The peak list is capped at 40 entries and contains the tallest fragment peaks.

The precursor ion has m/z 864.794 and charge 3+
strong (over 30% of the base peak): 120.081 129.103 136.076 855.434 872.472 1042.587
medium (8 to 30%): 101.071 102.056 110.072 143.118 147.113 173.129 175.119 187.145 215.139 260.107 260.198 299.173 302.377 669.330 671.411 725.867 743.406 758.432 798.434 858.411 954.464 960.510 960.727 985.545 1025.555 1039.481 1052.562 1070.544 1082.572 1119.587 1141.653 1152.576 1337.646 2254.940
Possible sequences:
  GTTEEMKYVLGQLVGLNSPNSILK as its M+1 isotope, 0.90
Mods: none
Chemical formula: C114H191N29O37S
Theoretical neutral mass: 2590.3676 Da
Intensity explained: 53%
Bonds covered: 8 of 23
Species: Homo sapiens
Residues whose order the peaks leave open: G1-V9, L10-Q12, G15-S18, P19-S21
Labelled peaks:
ion	m/z
immonium Q	101.07
immonium E	102.06
y1-H2O	129.10
immonium Y	136.08
y1	147.11
y3²⁺	187.15
y2	260.20
internal LGQ	299.17
b12²⁺	669.33
y6	671.41
b13²⁺	725.87
y10-NH3	1025.56
b9	1039.48
y10	1042.59
y11	1141.65
b12	1337.65

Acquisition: Taxonomy: Homo sapiens. Peptides were produced with trypsin as the protease. Fragmentation mode: HCD.